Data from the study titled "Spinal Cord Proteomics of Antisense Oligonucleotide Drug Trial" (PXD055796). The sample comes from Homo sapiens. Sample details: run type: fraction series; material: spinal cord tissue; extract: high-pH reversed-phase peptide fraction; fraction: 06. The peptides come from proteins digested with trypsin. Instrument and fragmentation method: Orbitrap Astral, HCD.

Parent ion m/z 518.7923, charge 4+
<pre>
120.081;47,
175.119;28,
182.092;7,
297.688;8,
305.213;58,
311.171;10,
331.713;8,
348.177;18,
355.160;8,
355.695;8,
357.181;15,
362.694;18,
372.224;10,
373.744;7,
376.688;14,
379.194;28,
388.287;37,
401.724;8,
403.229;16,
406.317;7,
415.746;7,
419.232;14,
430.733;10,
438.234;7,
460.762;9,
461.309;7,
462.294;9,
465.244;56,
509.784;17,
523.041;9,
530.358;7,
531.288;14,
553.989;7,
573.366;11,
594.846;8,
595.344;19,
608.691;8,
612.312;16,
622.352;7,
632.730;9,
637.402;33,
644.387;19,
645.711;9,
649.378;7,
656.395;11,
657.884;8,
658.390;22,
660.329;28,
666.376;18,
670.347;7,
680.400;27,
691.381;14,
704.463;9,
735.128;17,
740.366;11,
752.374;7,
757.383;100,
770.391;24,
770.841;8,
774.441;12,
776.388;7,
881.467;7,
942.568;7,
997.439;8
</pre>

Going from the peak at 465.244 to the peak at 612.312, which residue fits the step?
Observed difference: 147.068. Matching residue: phenylalanine (F). Residue mass: 147.068.

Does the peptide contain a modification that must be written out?
Yes, the following: a TMTpro tag on the N-terminus, carbamidomethylation on C1 and a TMTpro tag on K6.

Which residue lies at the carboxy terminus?
R = arginine.

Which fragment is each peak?
  757.383 y6
  305.213 cleaved tag
  465.244 b1
  120.081 immonium F
  175.119 y1
  379.194 y6++
  660.329 y5
  680.400 y9++
  658.390 b6++
  595.344 y7++
  403.229 y3
  612.312 b2
  531.288 y4
  691.381 precursor+++
  704.463 int TGLK[TMTpro]
  355.160 int PEQ
  752.374 b4-H2O
  530.358 int K[TMTpro]P
  649.378 b6-H2O++

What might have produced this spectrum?
[TMTpro]-C[Carbamidomethyl]FTGLK[TMTpro]PEQVER (confident, 99%)

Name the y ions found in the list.
y1, y3, y4, y5, y6, y7 and y9.

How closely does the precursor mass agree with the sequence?
Calculation gives m/z 518.7918, hence an error of +0.9 ppm.

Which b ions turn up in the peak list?
b1, b2 and b6.

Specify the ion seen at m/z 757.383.
m/z: 757.383 | Ion: y6 | Description: the last 6 residues (PEQVER), charge 1+